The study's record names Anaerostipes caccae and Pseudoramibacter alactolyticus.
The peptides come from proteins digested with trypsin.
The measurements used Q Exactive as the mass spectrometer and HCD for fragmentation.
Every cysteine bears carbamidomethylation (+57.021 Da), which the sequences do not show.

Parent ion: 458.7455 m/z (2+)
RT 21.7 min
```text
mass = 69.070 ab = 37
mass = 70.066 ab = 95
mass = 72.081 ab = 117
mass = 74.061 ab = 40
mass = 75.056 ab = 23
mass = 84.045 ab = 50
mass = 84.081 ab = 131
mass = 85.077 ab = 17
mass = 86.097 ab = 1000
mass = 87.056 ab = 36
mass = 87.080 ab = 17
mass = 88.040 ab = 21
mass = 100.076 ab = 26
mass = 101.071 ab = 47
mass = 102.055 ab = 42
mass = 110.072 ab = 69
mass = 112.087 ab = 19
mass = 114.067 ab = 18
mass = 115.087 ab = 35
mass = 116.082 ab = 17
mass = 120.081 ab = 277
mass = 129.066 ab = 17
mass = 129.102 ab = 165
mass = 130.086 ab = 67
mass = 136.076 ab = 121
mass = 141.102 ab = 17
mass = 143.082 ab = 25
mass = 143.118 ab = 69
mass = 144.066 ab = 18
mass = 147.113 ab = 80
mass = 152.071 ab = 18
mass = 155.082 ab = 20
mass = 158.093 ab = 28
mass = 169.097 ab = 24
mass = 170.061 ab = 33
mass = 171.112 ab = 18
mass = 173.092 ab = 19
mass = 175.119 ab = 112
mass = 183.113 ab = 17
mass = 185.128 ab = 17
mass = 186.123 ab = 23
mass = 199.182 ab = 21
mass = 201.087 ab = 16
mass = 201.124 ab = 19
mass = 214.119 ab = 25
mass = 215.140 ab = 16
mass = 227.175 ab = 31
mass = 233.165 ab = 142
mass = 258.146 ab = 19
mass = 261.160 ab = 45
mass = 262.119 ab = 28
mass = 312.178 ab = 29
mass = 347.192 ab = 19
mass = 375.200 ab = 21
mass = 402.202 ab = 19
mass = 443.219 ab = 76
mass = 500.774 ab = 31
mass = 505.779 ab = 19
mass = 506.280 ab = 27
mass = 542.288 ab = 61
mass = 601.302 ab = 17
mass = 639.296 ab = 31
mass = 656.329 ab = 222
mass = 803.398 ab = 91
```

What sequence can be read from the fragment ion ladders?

Taking the precursor at m/z 458.7455 with its charge of 2+, we get a neutral mass of 915.476 Da.

y fragments, read from the C-terminus, starting with one water and one proton (19.018):
y1 175.119: +156.101 = R
y2 312.178: +137.059 = H
y3 443.219: +131.041 = M
y4 542.288: +99.069 = V
y5 656.329: +114.041 = N
y6 803.398: +147.069 = F
Delta (MH+ - last y): 113.09 = L/I

b-ion series, N-terminus onward, starting at 1.007 (a proton):
b2 261.160: +260.153 = perhaps F + L/I (order unknown)
b3 375.200: +114.040 = N

The peptide matched here is IFNVMHR; its mass is calculated as 915.475 Da. Caveat: nothing in these steps tells L from I.

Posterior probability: 0.99
What each peak is: 72.08 (imm(V)); 86.10 (imm(L/I)); 87.06 (imm(N)); 110.07 (imm(H)); 112.09 (imm(R-NH3)); 120.08 (imm(F)); 158.09 (y1-NH3); 175.12 (y1); 186.12 (int NV-CO); 214.12 (int NV); 233.17 (a2); 261.16 (b2); 262.12 (int FN); 312.18 (y2); 375.20 (b3); 402.20 (y6^2); 443.22 (y3); 542.29 (y4); 656.33 (y5); 803.40 (y6)